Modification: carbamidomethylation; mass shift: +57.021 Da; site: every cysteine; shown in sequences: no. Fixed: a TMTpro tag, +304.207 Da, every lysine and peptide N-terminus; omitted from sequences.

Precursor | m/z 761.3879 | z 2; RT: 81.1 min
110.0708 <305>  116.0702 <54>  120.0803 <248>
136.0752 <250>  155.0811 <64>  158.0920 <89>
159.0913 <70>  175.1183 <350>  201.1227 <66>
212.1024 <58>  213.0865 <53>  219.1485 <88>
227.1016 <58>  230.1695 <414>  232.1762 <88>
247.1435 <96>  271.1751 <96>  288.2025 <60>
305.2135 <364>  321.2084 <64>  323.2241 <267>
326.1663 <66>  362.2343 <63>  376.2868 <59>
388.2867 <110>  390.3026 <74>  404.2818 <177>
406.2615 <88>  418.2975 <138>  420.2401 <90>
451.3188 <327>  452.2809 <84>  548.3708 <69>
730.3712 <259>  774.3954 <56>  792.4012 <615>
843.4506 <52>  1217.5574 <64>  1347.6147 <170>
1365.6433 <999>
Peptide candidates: {"FYDISSGCIR": "near certain"}
Chemical formula: C61[13C]7H105N15[15N]2O20S
Monoisotopic mass: 1520.7618 Da
Matched intensity: 37%
Cleavages seen: 5 of 9
Taxon: Mus musculus
Order not shown by the fragments: Y2-D3, S5-C8
Identified fragments:
- 120.0803: imm. F
- 136.0752: imm. Y
- 158.0920: y1-NH3
- 175.1183: y1
- 271.1751: y2-NH3
- 288.2025: y2
- 305.2135: intact tag
- 452.2809: b1
- 730.3712: b3
- 774.3954: y7-H2O
- 792.4012: y7
- 843.4506: b4

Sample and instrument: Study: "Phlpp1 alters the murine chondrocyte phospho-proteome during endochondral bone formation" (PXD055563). The analysed material came from Mus musculus. Sample details: material: chondrocytes; extract: total protein (unenriched); fraction: 10. Proteins were subjected to digestion with trypsin. Analysis was carried out on Orbitrap Fusion Lumos.